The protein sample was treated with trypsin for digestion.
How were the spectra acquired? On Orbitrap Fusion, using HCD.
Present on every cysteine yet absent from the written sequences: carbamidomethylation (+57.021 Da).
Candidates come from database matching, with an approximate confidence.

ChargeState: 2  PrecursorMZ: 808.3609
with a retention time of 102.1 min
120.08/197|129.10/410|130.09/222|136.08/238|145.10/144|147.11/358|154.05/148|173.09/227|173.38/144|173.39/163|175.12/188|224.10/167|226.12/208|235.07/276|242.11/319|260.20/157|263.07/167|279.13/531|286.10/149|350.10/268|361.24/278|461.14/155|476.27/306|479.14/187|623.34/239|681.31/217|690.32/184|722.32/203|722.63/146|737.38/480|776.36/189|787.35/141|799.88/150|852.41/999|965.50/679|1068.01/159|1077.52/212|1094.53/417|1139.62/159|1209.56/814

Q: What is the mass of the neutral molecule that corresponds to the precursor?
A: That works out to 1614.707 Da: (m/z − 1.00728) × 2.

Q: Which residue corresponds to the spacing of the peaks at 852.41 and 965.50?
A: The gap equals 113.09 and corresponds to leucine or isoleucine (L/I), which has a residue mass of 113.08.

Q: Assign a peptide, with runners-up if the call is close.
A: ATSM(+15.99)DEIDNFDTLK
Chance of being right: 99%

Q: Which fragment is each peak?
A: y1+ +K (147.11), y2+ +L (260.20), y3+ +T (361.24), y4+ +D (476.27), y5+ +F (623.34), y6+ +N (737.38), y7+ +D (852.41), y8+ +I (965.50), y9+ +E (1094.53), y10+ +D (1209.56), y12++ +SM(+15.99) (722.32), b2+ +AT (173.09), y1-H2O+ (129.10), y1-NH3+ (130.09), y12-CH4SO++ (690.32), b3-H2O+ (242.11), a2+ (145.10), precursor-CH4SO++ (776.36), SM(+15.99) internal (235.07), M(+15.99)D internal (263.07), SM(+15.99)D internal (350.10), SM(+15.99)DE internal (479.14), imm F (120.08)

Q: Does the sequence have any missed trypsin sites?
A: None were missed.

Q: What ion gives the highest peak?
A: The identity of the m/z 852.41 peak is y7+: the last 7 residues (DNFDTLK), charge 1+.